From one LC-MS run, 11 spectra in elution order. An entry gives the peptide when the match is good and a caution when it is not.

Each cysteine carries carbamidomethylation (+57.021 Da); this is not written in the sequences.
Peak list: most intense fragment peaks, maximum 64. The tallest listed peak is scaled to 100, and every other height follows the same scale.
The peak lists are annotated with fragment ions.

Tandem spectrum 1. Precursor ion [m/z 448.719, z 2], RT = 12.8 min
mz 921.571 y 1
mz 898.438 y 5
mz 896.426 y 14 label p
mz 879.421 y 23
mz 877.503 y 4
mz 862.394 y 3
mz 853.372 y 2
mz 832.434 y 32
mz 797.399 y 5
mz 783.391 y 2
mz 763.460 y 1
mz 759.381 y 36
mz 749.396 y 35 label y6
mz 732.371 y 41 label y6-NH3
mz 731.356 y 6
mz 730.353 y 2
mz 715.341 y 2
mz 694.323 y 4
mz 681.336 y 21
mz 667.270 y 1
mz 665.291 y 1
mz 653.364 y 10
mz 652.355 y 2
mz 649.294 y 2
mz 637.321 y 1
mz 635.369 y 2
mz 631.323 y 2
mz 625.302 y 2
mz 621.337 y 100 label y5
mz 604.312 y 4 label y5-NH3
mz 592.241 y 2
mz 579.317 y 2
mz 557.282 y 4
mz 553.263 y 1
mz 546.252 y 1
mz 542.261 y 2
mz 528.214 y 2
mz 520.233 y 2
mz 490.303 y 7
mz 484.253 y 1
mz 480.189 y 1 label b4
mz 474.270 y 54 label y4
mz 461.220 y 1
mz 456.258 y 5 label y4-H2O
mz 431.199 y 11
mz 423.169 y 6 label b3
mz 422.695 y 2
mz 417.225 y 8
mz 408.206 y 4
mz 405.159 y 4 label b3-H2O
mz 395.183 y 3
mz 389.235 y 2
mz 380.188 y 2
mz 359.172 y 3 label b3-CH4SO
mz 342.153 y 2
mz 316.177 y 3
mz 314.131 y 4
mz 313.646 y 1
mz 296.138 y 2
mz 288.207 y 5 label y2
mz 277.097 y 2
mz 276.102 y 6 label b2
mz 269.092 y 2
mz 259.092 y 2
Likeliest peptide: M[Oxidation]QFGEIR (0.98)
PTMs: oxidation on M1 | Calculated mass: 895.4222 Da | Bond coverage: 5 of 6

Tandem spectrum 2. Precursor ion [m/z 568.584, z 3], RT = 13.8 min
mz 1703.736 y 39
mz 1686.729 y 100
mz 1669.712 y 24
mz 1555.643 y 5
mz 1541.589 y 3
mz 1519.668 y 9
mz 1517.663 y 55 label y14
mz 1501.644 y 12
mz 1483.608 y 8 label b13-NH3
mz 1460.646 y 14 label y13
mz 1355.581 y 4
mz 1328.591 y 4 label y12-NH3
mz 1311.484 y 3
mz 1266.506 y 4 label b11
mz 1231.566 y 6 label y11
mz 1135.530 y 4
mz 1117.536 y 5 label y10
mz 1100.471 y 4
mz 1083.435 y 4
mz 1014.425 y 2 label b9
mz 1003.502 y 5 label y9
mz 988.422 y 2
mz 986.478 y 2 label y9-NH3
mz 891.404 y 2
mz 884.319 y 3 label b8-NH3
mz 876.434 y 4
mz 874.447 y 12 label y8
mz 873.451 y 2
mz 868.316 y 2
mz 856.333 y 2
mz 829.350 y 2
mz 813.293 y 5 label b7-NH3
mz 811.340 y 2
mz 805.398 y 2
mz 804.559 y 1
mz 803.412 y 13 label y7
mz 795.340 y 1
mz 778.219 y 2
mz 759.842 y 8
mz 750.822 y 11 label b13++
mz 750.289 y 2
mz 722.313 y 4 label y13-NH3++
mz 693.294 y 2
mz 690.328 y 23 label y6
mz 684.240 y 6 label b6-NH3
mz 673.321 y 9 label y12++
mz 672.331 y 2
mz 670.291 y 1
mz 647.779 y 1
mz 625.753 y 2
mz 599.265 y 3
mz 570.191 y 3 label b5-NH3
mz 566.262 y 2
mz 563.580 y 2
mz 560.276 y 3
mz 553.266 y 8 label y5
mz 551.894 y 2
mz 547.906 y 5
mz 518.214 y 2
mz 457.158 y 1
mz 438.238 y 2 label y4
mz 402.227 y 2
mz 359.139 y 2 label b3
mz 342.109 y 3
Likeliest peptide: WGDNNNEAIHDYAGK (0.99)
PTMs: none | Calculated mass: 1702.7336 Da | Bond coverage: 12 of 14

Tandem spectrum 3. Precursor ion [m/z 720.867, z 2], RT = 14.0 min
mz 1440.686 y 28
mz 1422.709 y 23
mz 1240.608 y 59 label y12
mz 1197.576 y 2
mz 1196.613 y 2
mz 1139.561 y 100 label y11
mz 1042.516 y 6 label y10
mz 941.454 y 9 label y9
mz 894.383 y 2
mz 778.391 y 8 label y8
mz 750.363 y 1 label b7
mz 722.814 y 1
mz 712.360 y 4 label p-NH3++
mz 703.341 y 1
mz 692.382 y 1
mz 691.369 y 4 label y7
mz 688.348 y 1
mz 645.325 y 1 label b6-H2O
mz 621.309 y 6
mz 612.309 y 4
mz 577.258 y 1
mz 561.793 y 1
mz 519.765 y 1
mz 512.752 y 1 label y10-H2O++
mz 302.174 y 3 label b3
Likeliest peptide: TVTPTYSDSAATVK (0.90)
PTMs: none | Calculated mass: 1439.7144 Da | Bond coverage: 6 of 13

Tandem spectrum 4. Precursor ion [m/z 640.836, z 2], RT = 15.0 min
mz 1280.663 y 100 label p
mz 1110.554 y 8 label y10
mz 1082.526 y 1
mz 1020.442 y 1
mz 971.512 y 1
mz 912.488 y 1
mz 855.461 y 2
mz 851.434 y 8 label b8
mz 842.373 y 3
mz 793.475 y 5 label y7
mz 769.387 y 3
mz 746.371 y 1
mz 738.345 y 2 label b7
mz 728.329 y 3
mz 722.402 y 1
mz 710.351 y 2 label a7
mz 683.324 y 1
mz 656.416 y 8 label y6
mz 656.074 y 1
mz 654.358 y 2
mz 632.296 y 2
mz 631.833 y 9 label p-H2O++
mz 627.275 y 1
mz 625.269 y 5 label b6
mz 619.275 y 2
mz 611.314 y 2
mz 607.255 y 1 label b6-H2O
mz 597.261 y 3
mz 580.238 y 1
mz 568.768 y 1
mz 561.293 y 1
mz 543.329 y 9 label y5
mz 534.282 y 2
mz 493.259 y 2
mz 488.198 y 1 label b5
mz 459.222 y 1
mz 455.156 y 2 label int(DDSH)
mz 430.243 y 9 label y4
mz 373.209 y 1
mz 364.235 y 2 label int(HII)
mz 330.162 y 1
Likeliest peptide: AVDDSHIIPGTR (0.90)
PTMs: none | Calculated mass: 1279.6521 Da | Bond coverage: 5 of 11

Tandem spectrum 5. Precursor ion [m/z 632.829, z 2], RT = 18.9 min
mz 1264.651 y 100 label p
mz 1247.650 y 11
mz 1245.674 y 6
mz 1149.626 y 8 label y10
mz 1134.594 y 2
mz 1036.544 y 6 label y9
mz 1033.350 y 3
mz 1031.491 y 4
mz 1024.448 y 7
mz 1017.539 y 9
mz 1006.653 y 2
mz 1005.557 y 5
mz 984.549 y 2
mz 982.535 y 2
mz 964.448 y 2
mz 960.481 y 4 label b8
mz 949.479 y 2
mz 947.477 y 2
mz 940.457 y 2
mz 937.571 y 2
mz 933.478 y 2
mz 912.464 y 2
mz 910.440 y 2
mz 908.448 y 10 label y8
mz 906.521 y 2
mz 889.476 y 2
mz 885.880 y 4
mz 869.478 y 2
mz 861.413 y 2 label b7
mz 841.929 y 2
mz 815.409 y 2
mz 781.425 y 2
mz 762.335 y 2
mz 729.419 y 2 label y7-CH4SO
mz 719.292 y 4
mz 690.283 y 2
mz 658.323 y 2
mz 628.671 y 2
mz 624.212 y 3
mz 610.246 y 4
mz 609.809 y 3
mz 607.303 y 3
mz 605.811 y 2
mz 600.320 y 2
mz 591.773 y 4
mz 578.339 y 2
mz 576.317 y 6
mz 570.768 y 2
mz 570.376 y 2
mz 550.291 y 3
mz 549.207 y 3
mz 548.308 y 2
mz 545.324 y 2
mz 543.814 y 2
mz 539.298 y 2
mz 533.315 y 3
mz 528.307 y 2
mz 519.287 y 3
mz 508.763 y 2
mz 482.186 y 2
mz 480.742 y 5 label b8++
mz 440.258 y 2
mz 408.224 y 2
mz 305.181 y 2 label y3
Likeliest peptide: DIKDM[Oxidation]LEVASK (0.90)
PTMs: oxidation on M5 | Calculated mass: 1263.6381 Da | Bond coverage: 5 of 10

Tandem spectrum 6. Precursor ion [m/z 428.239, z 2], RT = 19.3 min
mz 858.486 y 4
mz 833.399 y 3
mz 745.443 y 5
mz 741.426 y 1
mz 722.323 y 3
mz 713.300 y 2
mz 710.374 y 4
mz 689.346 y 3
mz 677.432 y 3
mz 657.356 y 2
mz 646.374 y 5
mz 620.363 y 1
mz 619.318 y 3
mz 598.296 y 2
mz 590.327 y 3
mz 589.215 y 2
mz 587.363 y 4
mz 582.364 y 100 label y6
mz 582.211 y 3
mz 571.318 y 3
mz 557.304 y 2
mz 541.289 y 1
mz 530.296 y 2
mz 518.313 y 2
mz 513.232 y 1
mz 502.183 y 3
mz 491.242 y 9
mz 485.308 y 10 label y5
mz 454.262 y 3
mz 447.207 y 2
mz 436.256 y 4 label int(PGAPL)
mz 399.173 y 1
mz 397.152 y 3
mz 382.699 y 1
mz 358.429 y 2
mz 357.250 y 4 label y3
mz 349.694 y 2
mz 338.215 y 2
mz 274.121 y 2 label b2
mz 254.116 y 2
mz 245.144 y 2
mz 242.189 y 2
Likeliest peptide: SWPGAPLK (0.75); alternatively anything else (0.25)

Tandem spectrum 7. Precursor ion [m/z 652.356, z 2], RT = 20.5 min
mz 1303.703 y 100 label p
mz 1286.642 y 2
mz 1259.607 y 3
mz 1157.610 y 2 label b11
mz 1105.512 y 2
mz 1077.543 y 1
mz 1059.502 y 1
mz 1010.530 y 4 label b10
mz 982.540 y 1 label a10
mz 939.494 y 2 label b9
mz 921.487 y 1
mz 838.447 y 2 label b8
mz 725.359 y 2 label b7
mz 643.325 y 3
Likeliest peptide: RPEGDLGITAFK (0.90)
PTMs: none | Calculated mass: 1302.6932 Da | Bond coverage: 5 of 11

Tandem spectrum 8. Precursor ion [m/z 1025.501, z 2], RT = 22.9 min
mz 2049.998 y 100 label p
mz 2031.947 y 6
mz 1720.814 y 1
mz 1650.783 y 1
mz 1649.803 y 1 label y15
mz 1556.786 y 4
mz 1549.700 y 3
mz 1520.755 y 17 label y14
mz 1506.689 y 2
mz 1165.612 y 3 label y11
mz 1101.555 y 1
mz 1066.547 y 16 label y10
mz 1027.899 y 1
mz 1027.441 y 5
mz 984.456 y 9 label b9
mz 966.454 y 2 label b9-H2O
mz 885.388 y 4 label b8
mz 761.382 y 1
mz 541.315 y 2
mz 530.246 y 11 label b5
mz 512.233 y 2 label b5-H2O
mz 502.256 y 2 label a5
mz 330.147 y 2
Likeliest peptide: VTEAEPEEVPVEAEPEAPK (0.90)
PTMs: none | Calculated mass: 2048.9790 Da | Bond coverage: 4 of 18

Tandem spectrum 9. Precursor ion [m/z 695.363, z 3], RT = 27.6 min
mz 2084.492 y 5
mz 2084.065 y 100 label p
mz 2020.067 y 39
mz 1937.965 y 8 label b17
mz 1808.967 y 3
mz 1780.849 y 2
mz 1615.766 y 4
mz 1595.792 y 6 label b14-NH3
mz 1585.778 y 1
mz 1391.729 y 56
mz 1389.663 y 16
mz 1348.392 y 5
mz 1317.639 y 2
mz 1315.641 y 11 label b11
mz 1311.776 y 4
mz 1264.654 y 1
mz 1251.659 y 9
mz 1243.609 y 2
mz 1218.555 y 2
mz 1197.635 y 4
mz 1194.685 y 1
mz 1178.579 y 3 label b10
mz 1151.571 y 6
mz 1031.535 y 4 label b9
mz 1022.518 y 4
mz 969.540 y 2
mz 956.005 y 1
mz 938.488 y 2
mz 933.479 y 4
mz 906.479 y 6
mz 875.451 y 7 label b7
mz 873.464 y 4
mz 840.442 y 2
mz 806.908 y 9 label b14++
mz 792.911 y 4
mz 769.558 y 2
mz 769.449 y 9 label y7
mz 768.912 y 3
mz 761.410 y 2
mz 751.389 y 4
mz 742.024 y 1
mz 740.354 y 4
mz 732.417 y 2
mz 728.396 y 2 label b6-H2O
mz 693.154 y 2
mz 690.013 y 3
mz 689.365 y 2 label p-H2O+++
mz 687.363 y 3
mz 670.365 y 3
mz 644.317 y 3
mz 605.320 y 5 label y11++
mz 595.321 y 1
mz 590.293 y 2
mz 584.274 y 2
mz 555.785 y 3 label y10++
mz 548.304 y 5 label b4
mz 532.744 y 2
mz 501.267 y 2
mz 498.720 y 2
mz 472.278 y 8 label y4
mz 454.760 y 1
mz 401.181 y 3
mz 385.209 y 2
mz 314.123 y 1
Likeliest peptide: RFPFPTEVGM[Oxidation]HPSIPVEK (0.90)
PTMs: oxidation on M10 | Calculated mass: 2083.0561 Da | Bond coverage: 8 of 17

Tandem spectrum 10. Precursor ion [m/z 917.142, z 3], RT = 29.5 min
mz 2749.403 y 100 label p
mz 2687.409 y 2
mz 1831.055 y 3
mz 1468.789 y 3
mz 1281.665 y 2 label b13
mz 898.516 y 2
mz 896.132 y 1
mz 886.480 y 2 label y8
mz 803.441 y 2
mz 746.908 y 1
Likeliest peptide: M[Oxidation]LAQLLAHGTTGAPIQEDPSSHALFK (0.60); alternatively anything else (0.40)

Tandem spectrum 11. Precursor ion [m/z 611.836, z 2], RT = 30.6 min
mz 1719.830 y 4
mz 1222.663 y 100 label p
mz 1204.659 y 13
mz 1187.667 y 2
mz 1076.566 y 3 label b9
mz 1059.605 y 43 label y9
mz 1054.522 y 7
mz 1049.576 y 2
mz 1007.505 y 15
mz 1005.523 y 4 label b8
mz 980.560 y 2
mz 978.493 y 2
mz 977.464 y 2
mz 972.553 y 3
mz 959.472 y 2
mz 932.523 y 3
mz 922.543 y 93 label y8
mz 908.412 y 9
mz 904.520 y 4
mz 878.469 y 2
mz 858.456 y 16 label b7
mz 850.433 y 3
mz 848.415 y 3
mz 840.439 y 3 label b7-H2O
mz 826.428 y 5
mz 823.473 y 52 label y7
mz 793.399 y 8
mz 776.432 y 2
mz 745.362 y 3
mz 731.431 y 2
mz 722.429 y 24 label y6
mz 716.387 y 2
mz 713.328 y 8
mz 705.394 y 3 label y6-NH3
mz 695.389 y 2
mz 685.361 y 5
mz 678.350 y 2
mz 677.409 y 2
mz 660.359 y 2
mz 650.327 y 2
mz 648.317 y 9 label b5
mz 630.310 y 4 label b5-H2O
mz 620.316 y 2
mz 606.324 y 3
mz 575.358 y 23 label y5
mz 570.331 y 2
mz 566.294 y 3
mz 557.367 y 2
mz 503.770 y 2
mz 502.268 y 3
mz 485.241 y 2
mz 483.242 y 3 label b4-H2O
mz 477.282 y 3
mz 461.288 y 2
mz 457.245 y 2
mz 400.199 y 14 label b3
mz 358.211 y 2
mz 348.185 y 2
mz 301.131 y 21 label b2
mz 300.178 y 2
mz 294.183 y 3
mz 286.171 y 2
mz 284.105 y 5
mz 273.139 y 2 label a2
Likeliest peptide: YHVTFPLFAK (0.99)
PTMs: none | Calculated mass: 1221.6546 Da | Bond coverage: 8 of 9

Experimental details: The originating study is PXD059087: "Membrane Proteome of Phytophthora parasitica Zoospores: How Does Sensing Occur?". Derived from Phytophthora nicotianae. Conditions of this sample: material: zoospore flagella membrane fraction; time: zoospore stage; medium: V8 liquid medium, then 2% water agar for 7 days, zoospores released in water; extract: membrane-enriched (Mem-PER), SDS-PAGE gel band in-gel tryptic digest. Protein cleavage by trypsin. The data come from timsTOF Pro.